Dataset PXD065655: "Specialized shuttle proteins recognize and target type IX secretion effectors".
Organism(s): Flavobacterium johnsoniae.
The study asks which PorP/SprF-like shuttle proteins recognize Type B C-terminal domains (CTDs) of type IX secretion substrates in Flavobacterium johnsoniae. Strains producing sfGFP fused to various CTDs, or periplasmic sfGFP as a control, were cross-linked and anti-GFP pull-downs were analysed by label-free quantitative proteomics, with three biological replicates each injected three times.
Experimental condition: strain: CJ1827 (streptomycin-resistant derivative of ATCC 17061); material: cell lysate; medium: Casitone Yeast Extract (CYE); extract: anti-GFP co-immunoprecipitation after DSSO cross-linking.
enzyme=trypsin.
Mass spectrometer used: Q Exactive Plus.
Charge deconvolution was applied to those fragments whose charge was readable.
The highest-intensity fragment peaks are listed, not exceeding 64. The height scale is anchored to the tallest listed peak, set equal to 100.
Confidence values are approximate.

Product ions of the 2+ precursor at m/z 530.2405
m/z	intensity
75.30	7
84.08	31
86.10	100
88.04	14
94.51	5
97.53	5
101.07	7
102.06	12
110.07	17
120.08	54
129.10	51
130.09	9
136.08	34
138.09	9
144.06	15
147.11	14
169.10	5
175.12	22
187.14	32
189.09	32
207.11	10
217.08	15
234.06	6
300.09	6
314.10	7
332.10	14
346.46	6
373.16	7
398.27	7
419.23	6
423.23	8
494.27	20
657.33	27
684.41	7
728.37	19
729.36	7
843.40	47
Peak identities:
175.12  y1 +R
423.23  y3 +FT
494.27  y4 +A
657.33  y5 +Y
728.37  y6 +A
843.40  y7 +D
217.08  b2 +DT
332.10  b3 +D
314.10  b3-H2O
88.04  a1
189.09  a2
120.08  immonium F
136.08  immonium Y
Call: DTDAYAFTR (99%)
Elemental formula: C46H66N12O17
Calculated mass: 1058.4669 Da
Intensity explained: 45%
Cleavages seen: 6 of 8
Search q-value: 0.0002
Organism: Flavobacterium johnsoniae
Order not shown by the fragments: D1-T2, F7-T8